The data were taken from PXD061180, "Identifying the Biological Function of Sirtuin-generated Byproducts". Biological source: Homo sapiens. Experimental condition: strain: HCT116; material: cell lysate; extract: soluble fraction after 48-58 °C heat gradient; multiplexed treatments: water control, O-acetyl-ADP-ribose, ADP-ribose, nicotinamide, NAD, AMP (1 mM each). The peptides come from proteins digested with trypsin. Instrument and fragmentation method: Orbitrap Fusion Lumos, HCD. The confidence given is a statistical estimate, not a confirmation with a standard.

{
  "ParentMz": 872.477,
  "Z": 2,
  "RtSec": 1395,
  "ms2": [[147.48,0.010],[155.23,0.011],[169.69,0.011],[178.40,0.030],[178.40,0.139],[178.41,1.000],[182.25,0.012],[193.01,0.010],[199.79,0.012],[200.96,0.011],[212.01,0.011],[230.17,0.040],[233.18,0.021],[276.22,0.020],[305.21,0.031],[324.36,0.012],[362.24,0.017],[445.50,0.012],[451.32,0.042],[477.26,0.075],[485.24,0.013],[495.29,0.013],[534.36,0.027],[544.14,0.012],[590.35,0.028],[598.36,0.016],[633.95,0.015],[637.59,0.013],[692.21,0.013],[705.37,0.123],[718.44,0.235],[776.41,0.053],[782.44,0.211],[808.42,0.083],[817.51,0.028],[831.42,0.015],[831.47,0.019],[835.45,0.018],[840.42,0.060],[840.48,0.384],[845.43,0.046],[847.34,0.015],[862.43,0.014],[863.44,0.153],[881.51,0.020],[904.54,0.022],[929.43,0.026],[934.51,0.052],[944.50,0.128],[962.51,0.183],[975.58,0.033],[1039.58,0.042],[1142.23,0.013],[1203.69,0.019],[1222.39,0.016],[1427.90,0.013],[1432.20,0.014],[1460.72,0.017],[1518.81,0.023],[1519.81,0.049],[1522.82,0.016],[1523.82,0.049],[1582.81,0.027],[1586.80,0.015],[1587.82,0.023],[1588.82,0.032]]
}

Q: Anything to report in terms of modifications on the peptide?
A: Yes, specifically a TMTpro tag on the N-terminus, oxidation on M10 and a TMTpro tag on K11.

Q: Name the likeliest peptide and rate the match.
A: {"(tmtpro)-GDLDASVPSM(ox)K(tmtpro)": 0.99}

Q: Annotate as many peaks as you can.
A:
m/z 305.21: intact tag
m/z 362.24: b1
m/z 451.32: y1
m/z 477.26: b2
m/z 534.36: y2-CH4SO
m/z 590.35: b3
m/z 598.36: y2
m/z 705.37: b4
m/z 718.44: y4-CH4SO
m/z 776.41: b5
m/z 782.44: y4
m/z 817.51: y5-CH4SO
m/z 835.45: a6
m/z 840.48: precursor-CH4SO²⁺
m/z 845.43: b6-H2O
m/z 863.44: b6
m/z 881.51: y5
m/z 904.54: y6-CH4SO
m/z 934.51: a7
m/z 944.50: b7-H2O
m/z 962.51: b7
m/z 975.58: y7-CH4SO
m/z 1039.58: y7
m/z 1203.69: y9-CH4SO

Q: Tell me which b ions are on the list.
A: b1, b2, b3, b4, b5, b6 and b7.

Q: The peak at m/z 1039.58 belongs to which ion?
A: Identity of m/z 1039.58: y7 - the last 7 residues (ASVPSMK), charge 1+.

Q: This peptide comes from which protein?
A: Neuroblast differentiation-associated protein AHNAK (AHNAK, Q09666), residues 5313 to 5323.